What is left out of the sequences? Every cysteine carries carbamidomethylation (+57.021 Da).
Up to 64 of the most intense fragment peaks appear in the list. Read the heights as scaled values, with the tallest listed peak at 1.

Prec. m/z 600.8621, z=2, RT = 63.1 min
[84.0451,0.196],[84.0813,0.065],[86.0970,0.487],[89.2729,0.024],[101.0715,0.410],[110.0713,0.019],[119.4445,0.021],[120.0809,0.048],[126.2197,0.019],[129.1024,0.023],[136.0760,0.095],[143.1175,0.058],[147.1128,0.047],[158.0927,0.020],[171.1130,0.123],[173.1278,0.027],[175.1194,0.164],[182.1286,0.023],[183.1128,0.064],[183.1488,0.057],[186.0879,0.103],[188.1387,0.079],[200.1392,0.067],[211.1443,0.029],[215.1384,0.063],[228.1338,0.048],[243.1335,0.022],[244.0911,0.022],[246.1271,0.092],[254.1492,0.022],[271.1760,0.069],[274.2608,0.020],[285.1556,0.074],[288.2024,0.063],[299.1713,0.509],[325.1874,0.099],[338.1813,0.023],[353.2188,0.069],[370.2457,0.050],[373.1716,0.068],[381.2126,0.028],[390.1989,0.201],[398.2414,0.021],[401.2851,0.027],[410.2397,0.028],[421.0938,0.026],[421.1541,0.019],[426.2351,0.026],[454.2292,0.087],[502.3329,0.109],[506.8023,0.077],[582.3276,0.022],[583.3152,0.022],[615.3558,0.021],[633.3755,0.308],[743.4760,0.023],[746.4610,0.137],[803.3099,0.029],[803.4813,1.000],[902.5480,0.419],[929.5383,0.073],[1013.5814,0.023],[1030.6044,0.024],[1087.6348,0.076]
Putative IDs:
1. LGQVGIMTIIR, confident, 99%
Modified residues: none | Intensity explained: 75% | Protein match: Fat-body protein 1 (Fbp1, Q04691) | Organism: Drosophila melanogaster | Precursor neutral mass: 1199.710 Da | Residues the ladder does not order: none
Fragment annotation:
y1: 175.1194
y2: 288.2024
y3: 401.2851
y4: 502.3329
y5: 633.3755
y6: 746.4610
y7: 803.4813
y8: 902.5480
y9: 1030.6044
y10: 1087.6348
b2: 171.1130
b3: 299.1713
b4: 398.2414
y1-NH3: 158.0927
y5-H2O: 615.3558
y9-NH3: 1013.5814
y9-H2O++: 506.8023
b4-NH3: 381.2126
a2: 143.1175
a3: 271.1760
a4: 370.2457
int GQ: 186.0879
int QV-CO: 200.1392
int TI: 215.1384
int QV: 228.1338
int GQV: 285.1556
imm Q-NH3: 84.0451
imm L/I: 86.0970
imm Q: 101.0715

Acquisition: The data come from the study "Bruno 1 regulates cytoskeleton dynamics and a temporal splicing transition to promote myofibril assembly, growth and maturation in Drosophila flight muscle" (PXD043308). The sample comes from Drosophila melanogaster. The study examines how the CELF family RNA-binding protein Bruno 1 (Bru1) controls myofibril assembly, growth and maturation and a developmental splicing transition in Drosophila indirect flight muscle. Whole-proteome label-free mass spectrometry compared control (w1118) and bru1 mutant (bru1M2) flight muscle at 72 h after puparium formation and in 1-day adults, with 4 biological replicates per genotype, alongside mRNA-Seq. Experimental condition: material: flight muscle. The sample was digested using trypsin. Spectra were acquired by HCD fragmentation; the instrument was Q Exactive HF.